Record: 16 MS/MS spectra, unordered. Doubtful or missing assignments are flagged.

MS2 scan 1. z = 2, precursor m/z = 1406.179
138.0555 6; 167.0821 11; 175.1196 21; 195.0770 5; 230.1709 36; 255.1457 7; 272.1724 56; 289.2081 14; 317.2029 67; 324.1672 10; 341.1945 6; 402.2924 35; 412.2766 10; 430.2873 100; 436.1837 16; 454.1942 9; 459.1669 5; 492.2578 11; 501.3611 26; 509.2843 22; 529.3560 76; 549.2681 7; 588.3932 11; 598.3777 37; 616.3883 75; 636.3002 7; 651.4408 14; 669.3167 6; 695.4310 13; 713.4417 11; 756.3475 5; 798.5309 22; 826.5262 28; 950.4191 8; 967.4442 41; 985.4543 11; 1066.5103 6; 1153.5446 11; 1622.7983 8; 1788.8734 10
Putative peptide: unassigned

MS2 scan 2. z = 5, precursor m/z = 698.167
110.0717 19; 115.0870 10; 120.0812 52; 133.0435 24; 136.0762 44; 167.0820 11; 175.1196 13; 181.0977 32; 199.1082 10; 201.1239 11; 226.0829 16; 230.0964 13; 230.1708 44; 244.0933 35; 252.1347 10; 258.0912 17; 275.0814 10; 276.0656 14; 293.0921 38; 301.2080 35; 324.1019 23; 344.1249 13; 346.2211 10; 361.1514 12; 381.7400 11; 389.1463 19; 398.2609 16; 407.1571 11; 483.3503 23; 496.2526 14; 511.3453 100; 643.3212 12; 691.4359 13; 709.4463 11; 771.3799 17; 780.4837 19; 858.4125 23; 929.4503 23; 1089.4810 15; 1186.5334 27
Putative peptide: no confident match

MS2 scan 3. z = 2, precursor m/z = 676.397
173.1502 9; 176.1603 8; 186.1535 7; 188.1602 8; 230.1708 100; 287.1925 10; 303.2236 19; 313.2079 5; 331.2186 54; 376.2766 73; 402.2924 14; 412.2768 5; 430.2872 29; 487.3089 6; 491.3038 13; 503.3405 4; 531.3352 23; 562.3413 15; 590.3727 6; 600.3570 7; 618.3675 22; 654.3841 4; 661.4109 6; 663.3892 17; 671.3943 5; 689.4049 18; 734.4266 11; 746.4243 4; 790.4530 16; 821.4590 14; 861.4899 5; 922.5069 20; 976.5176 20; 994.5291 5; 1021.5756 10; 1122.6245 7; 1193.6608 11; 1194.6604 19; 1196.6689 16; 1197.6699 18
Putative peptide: [TMT6plex]-TVTSATAN[Deamidated]K[TMT6plex], 99%
Marked peaks:
173.1502 9 (n/a); 176.1603 8 (n/a); 186.1535 7 (n/a); 188.1602 8 (n/a); 230.1708 100 (intact tag); 287.1925 10 (n/a); 303.2236 19 (a1); 313.2079 5 (n/a); 331.2186 54 (b1); 376.2766 73 (y1); 402.2924 14 (a2); 412.2768 5 (b2-H2O); 430.2872 29 (b2); 487.3089 6 (n/a); 491.3038 13 (y2); 503.3405 4 (a3); 531.3352 23 (b3); 562.3413 15 (y3); 590.3727 6 (a4); 600.3570 7 (b4-H2O); 618.3675 22 (b4); 654.3841 4 (n/a); 661.4109 6 (a5); 663.3892 17 (y4); 671.3943 5 (b5-H2O); 689.4049 18 (b5); 734.4266 11 (y5); 746.4243 4 (n/a); 790.4530 16 (b6); 821.4590 14 (y6); 861.4899 5 (b7); 922.5069 20 (y7); 976.5176 20 (b8); 994.5291 5 (n/a); 1021.5756 10 (y8); 1122.6245 7 (n/a); 1193.6608 11 (n/a); 1194.6604 19 (n/a); 1196.6689 16 (n/a); 1197.6699 18 (n/a)

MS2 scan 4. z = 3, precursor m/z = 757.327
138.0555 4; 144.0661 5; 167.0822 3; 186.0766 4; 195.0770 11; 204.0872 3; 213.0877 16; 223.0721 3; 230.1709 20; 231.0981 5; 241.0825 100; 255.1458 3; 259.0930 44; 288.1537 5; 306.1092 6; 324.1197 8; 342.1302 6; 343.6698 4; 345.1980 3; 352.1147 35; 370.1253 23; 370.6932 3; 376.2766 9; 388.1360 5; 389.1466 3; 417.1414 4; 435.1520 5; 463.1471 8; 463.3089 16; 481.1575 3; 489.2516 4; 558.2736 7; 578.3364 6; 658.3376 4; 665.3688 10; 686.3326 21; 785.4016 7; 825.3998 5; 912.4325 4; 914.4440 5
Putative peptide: no reliable match

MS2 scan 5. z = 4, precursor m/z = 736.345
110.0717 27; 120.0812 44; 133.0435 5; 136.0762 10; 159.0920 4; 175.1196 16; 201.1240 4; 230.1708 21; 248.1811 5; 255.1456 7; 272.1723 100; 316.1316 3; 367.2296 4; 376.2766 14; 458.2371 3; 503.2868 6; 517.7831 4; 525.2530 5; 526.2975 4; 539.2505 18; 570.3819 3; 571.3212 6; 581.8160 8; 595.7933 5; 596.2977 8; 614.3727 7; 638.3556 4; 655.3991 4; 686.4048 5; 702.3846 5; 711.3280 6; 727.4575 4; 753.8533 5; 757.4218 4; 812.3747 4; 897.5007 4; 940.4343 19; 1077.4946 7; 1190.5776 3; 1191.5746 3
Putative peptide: [TMT6plex]-HN[Deamidated]NDTQHIWESDSNEFSVIADPR with an M+1 precursor, 85%
Marked peaks:
110.0717 27 (imm H); 120.0812 44 (imm F); 133.0435 5 (n/a); 136.0762 10 (n/a); 159.0920 4 (imm W); 175.1196 16 (y1); 201.1240 4 (n/a); 230.1708 21 (intact tag); 248.1811 5 (n/a); 255.1456 7 (y2-NH3); 272.1723 100 (y2); 316.1316 3 (internal WE); 367.2296 4 (b1); 376.2766 14 (n/a); 458.2371 3 (y4); 503.2868 6 (n/a); 517.7831 4 (n/a); 525.2530 5 (n/a); 526.2975 4 (n/a); 539.2505 18 (b7++); 570.3819 3 (n/a); 571.3212 6 (y5); 581.8160 8 (n/a); 595.7933 5 (b8++); 596.2977 8 (b3); 614.3727 7 (n/a); 638.3556 4 (n/a); 655.3991 4 (n/a); 686.4048 5 (n/a); 702.3846 5 (n/a); 711.3280 6 (b4); 727.4575 4 (n/a); 753.8533 5 (n/a); 757.4218 4 (y7); 812.3747 4 (b5); 897.5007 4 (n/a); 940.4343 19 (b6); 1077.4946 7 (b7); 1190.5776 3 (b8); 1191.5746 3 (b8 iso1)

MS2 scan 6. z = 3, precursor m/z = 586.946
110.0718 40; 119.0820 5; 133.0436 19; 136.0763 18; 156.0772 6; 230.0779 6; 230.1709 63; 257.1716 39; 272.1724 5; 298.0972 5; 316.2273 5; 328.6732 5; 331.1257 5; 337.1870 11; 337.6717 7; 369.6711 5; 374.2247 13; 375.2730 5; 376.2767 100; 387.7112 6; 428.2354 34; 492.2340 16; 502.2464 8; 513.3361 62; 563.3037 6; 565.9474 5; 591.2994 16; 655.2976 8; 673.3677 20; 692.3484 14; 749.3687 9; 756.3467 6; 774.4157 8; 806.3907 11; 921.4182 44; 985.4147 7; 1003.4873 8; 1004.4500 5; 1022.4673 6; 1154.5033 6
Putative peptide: [TMT6plex]-M[Oxidation]N[Deamidated]YTGGDTC[Carbamidomethyl]HK[TMT6plex], 99%
Marked peaks:
110.0718 40 (imm H); 119.0820 5 (n/a); 133.0436 19 (imm C(cam)); 136.0763 18 (imm Y); 156.0772 6 (n/a); 230.0779 6 (internal GGD); 230.1709 63 (intact tag); 257.1716 39 (y2++); 272.1724 5 (n/a); 298.0972 5 (internal C[Carbamidomethyl]H); 316.2273 5 (n/a); 328.6732 5 (y3-NH3++); 331.1257 5 (internal TGGD); 337.1870 11 (y3++); 337.6717 7 (n/a); 369.6711 5 (n/a); 374.2247 13 (n/a); 375.2730 5 (n/a); 376.2767 100 (y1); 387.7112 6 (y4++); 428.2354 34 (b2-CH4SO); 492.2340 16 (b2); 502.2464 8 (y7++); 513.3361 62 (y2); 563.3037 6 (n/a); 565.9474 5 (n/a); 591.2994 16 (b3-CH4SO); 655.2976 8 (b3); 673.3677 20 (y3); 692.3484 14 (b4-CH4SO); 749.3687 9 (b5-CH4SO); 756.3467 6 (b4); 774.4157 8 (y4); 806.3907 11 (b6-CH4SO); 921.4182 44 (b7-CH4SO); 985.4147 7 (b7); 1003.4873 8 (y7); 1004.4500 5 (n/a); 1022.4673 6 (b8-CH4SO); 1154.5033 6 (n/a)

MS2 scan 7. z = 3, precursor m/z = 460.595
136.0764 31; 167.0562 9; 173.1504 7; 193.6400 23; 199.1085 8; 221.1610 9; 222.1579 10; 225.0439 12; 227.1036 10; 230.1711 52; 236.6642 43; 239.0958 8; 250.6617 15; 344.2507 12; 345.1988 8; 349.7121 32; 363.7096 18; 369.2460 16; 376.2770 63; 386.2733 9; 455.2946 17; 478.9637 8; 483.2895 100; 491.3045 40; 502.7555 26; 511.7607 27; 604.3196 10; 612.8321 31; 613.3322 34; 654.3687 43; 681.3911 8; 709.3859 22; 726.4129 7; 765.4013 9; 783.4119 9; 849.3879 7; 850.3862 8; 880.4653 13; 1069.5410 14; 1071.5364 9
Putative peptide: [TMT6plex]-N[Deamidated]PGNLYDK[TMT6plex], 85%
Marked peaks:
136.0764 31 (imm Y); 167.0562 9 (n/a); 173.1504 7 (n/a); 193.6400 23 (n/a); 199.1085 8 (n/a); 221.1610 9 (n/a); 222.1579 10 (n/a); 225.0439 12 (n/a); 227.1036 10 (n/a); 230.1711 52 (intact tag); 236.6642 43 (n/a); 239.0958 8 (n/a); 250.6617 15 (n/a); 344.2507 12 (n/a); 345.1988 8 (b1); 349.7121 32 (n/a); 363.7096 18 (n/a); 369.2460 16 (n/a); 376.2770 63 (y1); 386.2733 9 (n/a); 455.2946 17 (n/a); 478.9637 8 (n/a); 483.2895 100 (n/a); 491.3045 40 (y2); 502.7555 26 (n/a); 511.7607 27 (n/a); 604.3196 10 (n/a); 612.8321 31 (n/a); 613.3322 34 (n/a); 654.3687 43 (y3); 681.3911 8 (n/a); 709.3859 22 (n/a); 726.4129 7 (n/a); 765.4013 9 (n/a); 783.4119 9 (n/a); 849.3879 7 (n/a); 850.3862 8 (n/a); 880.4653 13 (n/a); 1069.5410 14 (n/a); 1071.5364 9 (n/a)

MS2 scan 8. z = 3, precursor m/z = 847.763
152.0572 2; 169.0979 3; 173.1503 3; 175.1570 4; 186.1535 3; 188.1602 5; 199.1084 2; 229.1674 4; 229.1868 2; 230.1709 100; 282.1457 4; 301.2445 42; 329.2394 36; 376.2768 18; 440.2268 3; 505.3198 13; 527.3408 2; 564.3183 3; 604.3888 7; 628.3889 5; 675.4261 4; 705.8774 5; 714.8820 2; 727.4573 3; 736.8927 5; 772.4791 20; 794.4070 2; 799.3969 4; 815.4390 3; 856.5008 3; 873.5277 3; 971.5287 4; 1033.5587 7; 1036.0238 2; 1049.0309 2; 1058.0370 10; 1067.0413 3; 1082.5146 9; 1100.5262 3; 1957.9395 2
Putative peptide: [TMT6plex]-VPTTVEDRVS[Phospho]DC[Carbamidomethyl]TPAVEK[TMT6plex], 98%
Marked peaks:
152.0572 2 (n/a); 169.0979 3 (internal PA); 173.1503 3 (n/a); 175.1570 4 (n/a); 186.1535 3 (n/a); 188.1602 5 (n/a); 199.1084 2 (internal PT); 229.1674 4 (n/a); 229.1868 2 (n/a); 230.1709 100 (intact tag); 282.1457 4 (n/a); 301.2445 42 (a1); 329.2394 36 (b1); 376.2768 18 (y1); 440.2268 3 (n/a); 505.3198 13 (y2); 527.3408 2 (b3); 564.3183 3 (b8++); 604.3888 7 (y3); 628.3889 5 (b4); 675.4261 4 (y4); 705.8774 5 (b11-H3PO4++); 714.8820 2 (n/a); 727.4573 3 (b5); 736.8927 5 (y11-H3PO4++); 772.4791 20 (y5); 794.4070 2 (y12-H3PO4++); 799.3969 4 (n/a); 815.4390 3 (n/a); 856.5008 3 (b6); 873.5277 3 (y6); 971.5287 4 (b7); 1033.5587 7 (y7); 1036.0238 2 (n/a); 1049.0309 2 (n/a); 1058.0370 10 (y17-H3PO4++); 1067.0413 3 (n/a); 1082.5146 9 (n/a); 1100.5262 3 (n/a); 1957.9395 2 (n/a)

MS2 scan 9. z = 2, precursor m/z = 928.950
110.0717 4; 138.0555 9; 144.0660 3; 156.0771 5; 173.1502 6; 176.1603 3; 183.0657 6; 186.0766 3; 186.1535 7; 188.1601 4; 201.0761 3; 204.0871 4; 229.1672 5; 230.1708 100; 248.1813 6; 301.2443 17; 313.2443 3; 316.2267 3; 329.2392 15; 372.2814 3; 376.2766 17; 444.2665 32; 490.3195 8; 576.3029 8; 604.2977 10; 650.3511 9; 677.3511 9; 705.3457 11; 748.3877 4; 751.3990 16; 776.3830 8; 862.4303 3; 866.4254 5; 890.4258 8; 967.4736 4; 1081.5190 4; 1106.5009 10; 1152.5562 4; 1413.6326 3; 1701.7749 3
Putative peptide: [TMT6plex]-VDC[Carbamidomethyl]TANTN[Deamidated]TC[Carbamidomethyl]NK[TMT6plex], 99%
Marked peaks:
110.0717 4 (n/a); 138.0555 9 (n/a); 144.0660 3 (n/a); 156.0771 5 (n/a); 173.1502 6 (n/a); 176.1603 3 (n/a); 183.0657 6 (n/a); 186.0766 3 (n/a); 186.1535 7 (n/a); 188.1601 4 (n/a); 201.0761 3 (n/a); 204.0871 4 (n/a); 229.1672 5 (n/a); 230.1708 100 (intact tag); 248.1813 6 (n/a); 301.2443 17 (a1); 313.2443 3 (n/a); 316.2267 3 (n/a); 329.2392 15 (b1); 372.2814 3 (n/a); 376.2766 17 (y1); 444.2665 32 (b2); 490.3195 8 (y2); 576.3029 8 (a3); 604.2977 10 (b3); 650.3511 9 (y3); 677.3511 9 (a4); 705.3457 11 (b4); 748.3877 4 (a5); 751.3990 16 (y4); 776.3830 8 (b5); 862.4303 3 (a6); 866.4254 5 (y5); 890.4258 8 (b6); 967.4736 4 (y6); 1081.5190 4 (y7); 1106.5009 10 (b8); 1152.5562 4 (y8); 1413.6326 3 (y10); 1701.7749 3 (n/a)

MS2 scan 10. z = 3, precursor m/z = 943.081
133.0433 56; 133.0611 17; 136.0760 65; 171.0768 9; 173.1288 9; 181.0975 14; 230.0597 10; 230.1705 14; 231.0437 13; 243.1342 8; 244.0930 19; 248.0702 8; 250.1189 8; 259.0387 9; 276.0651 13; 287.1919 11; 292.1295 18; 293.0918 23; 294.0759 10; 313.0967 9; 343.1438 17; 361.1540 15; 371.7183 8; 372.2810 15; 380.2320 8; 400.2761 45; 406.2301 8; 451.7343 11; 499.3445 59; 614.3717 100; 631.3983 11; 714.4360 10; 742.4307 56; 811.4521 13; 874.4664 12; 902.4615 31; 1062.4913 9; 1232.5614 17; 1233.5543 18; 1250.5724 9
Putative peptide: [TMT6plex]-GIVDQC[Carbamidomethyl]C[Carbamidomethyl]TSIC[Carbamidomethyl]SLYQLEN[Deamidated]YC[Carbamidomethyl]N, 65% / [TMT6plex]-GIVDQC[Carbamidomethyl]C[Carbamidomethyl]TSIC[Carbamidomethyl]SLYQ[Deamidated]LENYC[Carbamidomethyl]N, 25% / [TMT6plex]-GIVDQC[Carbamidomethyl]C[Carbamidomethyl]TSIC[Carbamidomethyl]SLYQLENYC[Carbamidomethyl]N[Deamidated], 10%
Positional isomers that this scan does not fully resolve.
Marked peaks for the leading candidate:
133.0433 56 (imm C(cam)); 133.0611 17 (y1); 136.0760 65 (imm Y); 171.0768 9 (n/a); 173.1288 9 (n/a); 181.0975 14 (n/a); 230.0597 10 (internal C[Carbamidomethyl]S-H2O); 230.1705 14 (intact tag); 231.0437 13 (n/a); 243.1342 8 (internal LE); 244.0930 19 (internal DQ); 248.0702 8 (internal C[Carbamidomethyl]S); 250.1189 8 (n/a); 259.0387 9 (n/a); 276.0651 13 (y2-NH3); 287.1919 11 (b1); 292.1295 18 (internal YQ); 293.0918 23 (y2); 294.0759 10 (n/a); 313.0967 9 (n/a); 343.1438 17 (internal SIC[Carbamidomethyl]-H2O); 361.1540 15 (internal SIC[Carbamidomethyl]); 371.7183 8 (n/a); 372.2810 15 (a2); 380.2320 8 (n/a); 400.2761 45 (b2); 406.2301 8 (n/a); 451.7343 11 (n/a); 499.3445 59 (b3); 614.3717 100 (b4); 631.3983 11 (n/a); 714.4360 10 (a5); 742.4307 56 (b5); 811.4521 13 (n/a); 874.4664 12 (a6); 902.4615 31 (b6); 1062.4913 9 (b7); 1232.5614 17 (b9-H2O); 1233.5543 18 (b9-NH3); 1250.5724 9 (b9)

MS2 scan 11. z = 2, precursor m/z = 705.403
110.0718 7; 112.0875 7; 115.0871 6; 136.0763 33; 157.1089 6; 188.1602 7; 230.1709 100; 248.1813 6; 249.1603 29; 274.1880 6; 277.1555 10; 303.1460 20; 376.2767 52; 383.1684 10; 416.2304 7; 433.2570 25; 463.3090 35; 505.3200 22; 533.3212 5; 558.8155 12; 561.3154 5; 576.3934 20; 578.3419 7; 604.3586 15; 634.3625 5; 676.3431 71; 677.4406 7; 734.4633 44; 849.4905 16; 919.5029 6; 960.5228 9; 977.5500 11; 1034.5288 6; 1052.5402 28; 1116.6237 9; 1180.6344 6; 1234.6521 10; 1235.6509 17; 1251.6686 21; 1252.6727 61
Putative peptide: no reliable match

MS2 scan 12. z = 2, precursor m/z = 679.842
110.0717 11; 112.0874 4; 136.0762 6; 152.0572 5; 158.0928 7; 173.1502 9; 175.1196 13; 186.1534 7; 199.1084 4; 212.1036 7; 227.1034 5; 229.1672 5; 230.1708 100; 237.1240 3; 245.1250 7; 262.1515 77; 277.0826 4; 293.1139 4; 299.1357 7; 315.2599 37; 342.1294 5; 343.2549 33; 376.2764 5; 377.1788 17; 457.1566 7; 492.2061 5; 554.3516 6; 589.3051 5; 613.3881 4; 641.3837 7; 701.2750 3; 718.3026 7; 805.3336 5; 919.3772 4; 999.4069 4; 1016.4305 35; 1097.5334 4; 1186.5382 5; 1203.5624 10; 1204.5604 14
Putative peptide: unknown

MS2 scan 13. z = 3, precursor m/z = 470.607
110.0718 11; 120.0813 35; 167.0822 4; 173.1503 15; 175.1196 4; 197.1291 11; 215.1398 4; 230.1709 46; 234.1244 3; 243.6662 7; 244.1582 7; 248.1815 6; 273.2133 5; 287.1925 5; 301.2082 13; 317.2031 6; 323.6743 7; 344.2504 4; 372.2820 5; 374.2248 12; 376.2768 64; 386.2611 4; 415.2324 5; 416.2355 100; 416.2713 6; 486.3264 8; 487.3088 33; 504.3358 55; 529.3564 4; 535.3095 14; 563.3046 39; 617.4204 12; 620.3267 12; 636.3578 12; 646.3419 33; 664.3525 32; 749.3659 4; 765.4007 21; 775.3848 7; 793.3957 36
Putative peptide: [TMT6plex]-AVYN[Deamidated]N[Deamidated]IQK[TMT6plex], 99%
Marked peaks:
110.0718 11 (n/a); 120.0813 35 (n/a); 167.0822 4 (n/a); 173.1503 15 (n/a); 175.1196 4 (n/a); 197.1291 11 (n/a); 215.1398 4 (n/a); 230.1709 46 (intact tag); 234.1244 3 (n/a); 243.6662 7 (n/a); 244.1582 7 (y2-NH3++); 248.1815 6 (n/a); 273.2133 5 (a1); 287.1925 5 (n/a); 301.2082 13 (b1); 317.2031 6 (n/a); 323.6743 7 (n/a); 344.2504 4 (n/a); 372.2820 5 (a2); 374.2248 12 (n/a); 376.2768 64 (y1); 386.2611 4 (n/a); 415.2324 5 (n/a); 416.2355 100 (n/a); 416.2713 6 (n/a); 486.3264 8 (y2-H2O); 487.3088 33 (y2-NH3); 504.3358 55 (y2); 529.3564 4 (n/a); 535.3095 14 (n/a); 563.3046 39 (n/a); 617.4204 12 (y3); 620.3267 12 (n/a); 636.3578 12 (n/a); 646.3419 33 (n/a); 664.3525 32 (n/a); 749.3659 4 (n/a); 765.4007 21 (a5); 775.3848 7 (b5-H2O); 793.3957 36 (b5)

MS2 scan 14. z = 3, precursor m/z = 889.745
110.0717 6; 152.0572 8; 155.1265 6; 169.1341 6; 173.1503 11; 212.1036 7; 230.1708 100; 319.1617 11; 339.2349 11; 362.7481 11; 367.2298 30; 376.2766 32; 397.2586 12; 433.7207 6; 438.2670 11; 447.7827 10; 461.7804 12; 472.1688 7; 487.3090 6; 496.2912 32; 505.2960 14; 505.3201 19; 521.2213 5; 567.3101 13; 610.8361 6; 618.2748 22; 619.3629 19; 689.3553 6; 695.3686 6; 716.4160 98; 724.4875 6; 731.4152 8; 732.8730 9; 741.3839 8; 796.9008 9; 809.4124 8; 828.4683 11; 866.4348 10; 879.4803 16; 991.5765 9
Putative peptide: [TMT6plex]-HK[TMT6plex]S[Phospho]ESPC[Carbamidomethyl]ES[Phospho]QYPNEK[TMT6plex], 75% / [TMT6plex]-HK[TMT6plex]S[Phospho]ES[Phospho]PC[Carbamidomethyl]ESQYPNEK[TMT6plex], 15%
Positional isomers that this scan does not fully resolve.
Marked peaks for the leading candidate:
110.0717 6 (imm H); 152.0572 8 (n/a); 155.1265 6 (n/a); 169.1341 6 (n/a); 173.1503 11 (n/a); 212.1036 7 (internal PN); 230.1708 100 (intact tag); 319.1617 11 (n/a); 339.2349 11 (a1); 362.7481 11 (b2++); 367.2298 30 (b1); 376.2766 32 (y1); 397.2586 12 (b3-H3PO4++); 433.7207 6 (n/a); 438.2670 11 (n/a); 447.7827 10 (n/a); 461.7804 12 (b4-H3PO4++); 472.1688 7 (n/a); 487.3090 6 (y2-H2O); 496.2912 32 (n/a); 505.2960 14 (b5-H3PO4++); 505.3201 19 (y2); 521.2213 5 (n/a); 567.3101 13 (n/a); 610.8361 6 (n/a); 618.2748 22 (n/a); 619.3629 19 (y3); 689.3553 6 (n/a); 695.3686 6 (n/a); 716.4160 98 (y4); 724.4875 6 (b2); 731.4152 8 (n/a); 732.8730 9 (n/a); 741.3839 8 (n/a); 796.9008 9 (n/a); 809.4124 8 (n/a); 828.4683 11 (n/a); 866.4348 10 (n/a); 879.4803 16 (y5); 991.5765 9 (n/a)

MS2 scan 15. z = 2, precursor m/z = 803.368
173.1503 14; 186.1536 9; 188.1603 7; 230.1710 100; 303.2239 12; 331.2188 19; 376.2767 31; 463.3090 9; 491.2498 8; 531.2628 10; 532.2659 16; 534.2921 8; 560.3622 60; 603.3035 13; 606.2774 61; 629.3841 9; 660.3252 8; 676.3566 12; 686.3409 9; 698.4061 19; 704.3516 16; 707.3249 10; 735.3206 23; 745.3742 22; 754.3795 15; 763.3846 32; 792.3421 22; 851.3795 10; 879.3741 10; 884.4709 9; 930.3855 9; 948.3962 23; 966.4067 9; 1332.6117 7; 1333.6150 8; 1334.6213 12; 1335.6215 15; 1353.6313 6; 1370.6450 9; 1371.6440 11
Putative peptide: [TMT6plex]-TC[Carbamidomethyl]DEGSS[Phospho]PSK[TMT6plex], 98%
Marked peaks:
173.1503 14 (n/a); 186.1536 9 (n/a); 188.1603 7 (n/a); 230.1710 100 (intact tag); 303.2239 12 (a1); 331.2188 19 (b1); 376.2767 31 (y1); 463.3090 9 (y2); 491.2498 8 (b2); 531.2628 10 (n/a); 532.2659 16 (n/a); 534.2921 8 (n/a); 560.3622 60 (y3); 603.3035 13 (n/a); 606.2774 61 (b3); 629.3841 9 (y4-H3PO4); 660.3252 8 (n/a); 676.3566 12 (n/a); 686.3409 9 (n/a); 698.4061 19 (n/a); 704.3516 16 (n/a); 707.3249 10 (a4); 735.3206 23 (b4); 745.3742 22 (n/a); 754.3795 15 (precursor-H3PO4++); 763.3846 32 (n/a); 792.3421 22 (b5); 851.3795 10 (a6); 879.3741 10 (b6); 884.4709 9 (n/a); 930.3855 9 (n/a); 948.3962 23 (b7-H3PO4); 966.4067 9 (n/a); 1332.6117 7 (n/a); 1333.6150 8 (n/a); 1334.6213 12 (n/a); 1335.6215 15 (n/a); 1353.6313 6 (n/a); 1370.6450 9 (n/a); 1371.6440 11 (n/a)

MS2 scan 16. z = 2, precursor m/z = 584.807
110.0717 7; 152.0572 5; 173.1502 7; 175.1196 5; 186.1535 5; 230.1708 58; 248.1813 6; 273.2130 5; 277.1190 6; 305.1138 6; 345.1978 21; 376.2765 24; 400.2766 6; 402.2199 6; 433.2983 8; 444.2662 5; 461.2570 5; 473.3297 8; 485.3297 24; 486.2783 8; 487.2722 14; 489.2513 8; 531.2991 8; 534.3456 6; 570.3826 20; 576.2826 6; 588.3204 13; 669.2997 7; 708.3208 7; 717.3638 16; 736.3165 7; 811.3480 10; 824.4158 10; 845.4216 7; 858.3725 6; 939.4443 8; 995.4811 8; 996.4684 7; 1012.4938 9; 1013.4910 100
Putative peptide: [TMT6plex]-N[Deamidated]GSSC[Carbamidomethyl]GK[TMT6plex], 99%
Marked peaks:
110.0717 7 (n/a); 152.0572 5 (n/a); 173.1502 7 (n/a); 175.1196 5 (n/a); 186.1535 5 (n/a); 230.1708 58 (intact tag); 248.1813 6 (n/a); 273.2130 5 (n/a); 277.1190 6 (n/a); 305.1138 6 (n/a); 345.1978 21 (b1); 376.2765 24 (y1); 400.2766 6 (n/a); 402.2199 6 (b2); 433.2983 8 (y2); 444.2662 5 (n/a); 461.2570 5 (a3); 473.3297 8 (n/a); 485.3297 24 (n/a); 486.2783 8 (n/a); 487.2722 14 (n/a); 489.2513 8 (b3); 531.2991 8 (n/a); 534.3456 6 (n/a); 570.3826 20 (n/a); 576.2826 6 (b4); 588.3204 13 (n/a); 669.2997 7 (n/a); 708.3208 7 (a5); 717.3638 16 (n/a); 736.3165 7 (b5); 811.3480 10 (n/a); 824.4158 10 (y6); 845.4216 7 (n/a); 858.3725 6 (n/a); 939.4443 8 (n/a); 995.4811 8 (n/a); 996.4684 7 (n/a); 1012.4938 9 (n/a); 1013.4910 100 (n/a)

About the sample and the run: Organism: Mus musculus. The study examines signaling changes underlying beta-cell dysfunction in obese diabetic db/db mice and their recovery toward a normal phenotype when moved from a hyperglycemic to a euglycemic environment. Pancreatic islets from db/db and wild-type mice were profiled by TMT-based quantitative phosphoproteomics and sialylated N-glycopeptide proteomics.